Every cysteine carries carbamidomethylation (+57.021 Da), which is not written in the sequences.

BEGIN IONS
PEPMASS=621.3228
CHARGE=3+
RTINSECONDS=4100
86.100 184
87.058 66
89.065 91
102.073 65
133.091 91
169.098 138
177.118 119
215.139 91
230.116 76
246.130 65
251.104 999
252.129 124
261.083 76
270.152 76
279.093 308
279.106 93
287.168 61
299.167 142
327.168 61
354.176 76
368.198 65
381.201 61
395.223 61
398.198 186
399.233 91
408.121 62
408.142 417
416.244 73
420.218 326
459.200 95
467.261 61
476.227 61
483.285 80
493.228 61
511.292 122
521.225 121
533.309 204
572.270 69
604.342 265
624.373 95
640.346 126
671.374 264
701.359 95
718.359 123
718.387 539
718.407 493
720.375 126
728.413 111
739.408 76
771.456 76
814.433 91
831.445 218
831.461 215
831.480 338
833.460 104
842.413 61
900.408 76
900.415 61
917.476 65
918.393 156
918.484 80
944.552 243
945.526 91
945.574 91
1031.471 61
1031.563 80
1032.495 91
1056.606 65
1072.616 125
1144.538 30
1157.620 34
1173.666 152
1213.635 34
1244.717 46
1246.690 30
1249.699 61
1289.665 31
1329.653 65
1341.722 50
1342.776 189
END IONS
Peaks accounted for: {"a2": 251.104, "y6": 718.387, "b3": 408.142, "y7": 831.480, "b2": 279.093, "y5": 604.342, "y12++": 671.374, "y8": 944.552, "y4": 533.309, "y10": 1173.666, "PA internal": 169.098, "y9": 1072.616, "b4": 521.225, "NALC internal": 459.200, "PATQLL internal": 624.373, "y6-NH3": 701.359, "y7-NH3": 814.433, "b2-H2O": 261.083, "b8-H2O": 900.408, "y7++": 416.244, "b12": 1329.653, "a4": 493.228, "y11": 1244.717}
Peptide call: DYELPATQLLNALCLK
Certainty: 0.99
Chemical formula: C83H136N20O26S
Monoisotopic mass: 1860.9655 Da
Mass error: -10.2 ppm
Explained intensity: 46%
Cleavages seen: 11 of 15
Protein's organism: Helicobacter pylori
Precursor neutral mass: 1860.947 Da

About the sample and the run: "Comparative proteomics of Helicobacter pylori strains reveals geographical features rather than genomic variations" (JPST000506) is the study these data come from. Sample details: organism: Helicobacter pylori. The proteins had been digested by trypsin.